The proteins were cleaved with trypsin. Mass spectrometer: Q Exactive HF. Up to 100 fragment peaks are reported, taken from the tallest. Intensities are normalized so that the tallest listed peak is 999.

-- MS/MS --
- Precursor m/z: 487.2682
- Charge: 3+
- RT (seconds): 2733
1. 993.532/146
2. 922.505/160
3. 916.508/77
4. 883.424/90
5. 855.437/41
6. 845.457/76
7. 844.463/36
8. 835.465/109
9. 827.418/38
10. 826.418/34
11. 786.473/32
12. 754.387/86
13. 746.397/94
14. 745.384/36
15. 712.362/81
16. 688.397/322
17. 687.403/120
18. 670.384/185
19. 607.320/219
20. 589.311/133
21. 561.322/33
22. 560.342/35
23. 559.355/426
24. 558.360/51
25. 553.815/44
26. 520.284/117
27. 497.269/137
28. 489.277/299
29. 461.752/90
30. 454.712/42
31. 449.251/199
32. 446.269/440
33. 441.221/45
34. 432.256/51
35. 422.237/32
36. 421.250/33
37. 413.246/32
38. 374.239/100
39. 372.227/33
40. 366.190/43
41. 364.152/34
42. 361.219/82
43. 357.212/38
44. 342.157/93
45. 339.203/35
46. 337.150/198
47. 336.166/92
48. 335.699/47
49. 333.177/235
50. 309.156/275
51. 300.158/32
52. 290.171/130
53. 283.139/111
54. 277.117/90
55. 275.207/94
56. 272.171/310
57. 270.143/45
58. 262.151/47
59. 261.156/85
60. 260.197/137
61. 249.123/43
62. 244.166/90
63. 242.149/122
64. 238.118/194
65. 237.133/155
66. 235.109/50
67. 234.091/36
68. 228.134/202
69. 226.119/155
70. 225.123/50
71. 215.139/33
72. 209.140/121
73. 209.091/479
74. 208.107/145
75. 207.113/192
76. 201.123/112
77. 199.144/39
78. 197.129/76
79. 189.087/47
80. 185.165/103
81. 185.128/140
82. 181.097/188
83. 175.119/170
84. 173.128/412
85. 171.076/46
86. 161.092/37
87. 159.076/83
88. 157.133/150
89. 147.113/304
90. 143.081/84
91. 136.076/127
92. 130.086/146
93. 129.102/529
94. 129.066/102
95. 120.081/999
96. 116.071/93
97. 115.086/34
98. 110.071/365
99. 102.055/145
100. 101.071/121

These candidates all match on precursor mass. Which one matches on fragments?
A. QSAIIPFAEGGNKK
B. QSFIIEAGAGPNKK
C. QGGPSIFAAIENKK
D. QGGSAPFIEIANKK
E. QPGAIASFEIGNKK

QPGAIASFEIGNKK, labeled E. Totals of matched b and y ions: 3 for A, 3 for B, 2 for C, 2 for D and 13 for E.

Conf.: 0.85
Not ruled out: QPGALASFEIGNKK (confidence 0.15)
Peak assignments under the best match: 147.113 (y1+), 275.207 (y2+), 446.269 (y4+), 559.355 (y5+), 688.397 (y6+), 835.465 (y7+), 922.505 (y8+), 461.752 (y8++), 993.532 (y9+), 497.269 (y9++), 553.815 (y10++), 226.119 (b2+), 283.139 (b3+), 129.102 (y1-H2O+), 130.086 (y1-NH3+), 372.227 (y3-NH3+), 670.384 (y6-H2O+), 335.699 (y6-H2O++), 208.107 (b2-H2O+), 209.091 (b2-NH3+), 336.166 (b4-H2O+), 337.150 (b4-NH3+), 449.251 (b5-H2O+), 520.284 (b6-H2O+), 607.320 (b7-H2O+), 754.387 (b8-H2O+), 883.424 (b9-H2O+), 101.071 (a1+), 129.066 (internal GA), 157.133 (internal AI-CO), 159.076 (internal AS), 185.128 (internal AI), 207.113 (internal SF-CO), 235.109 (internal SF), 242.149 (internal GAI), 249.123 (internal FE-CO), 277.117 (internal FE), 339.203 (internal PGAI), 364.152 (internal SFE), 102.055 (Imm-E), 120.081 (Imm-F)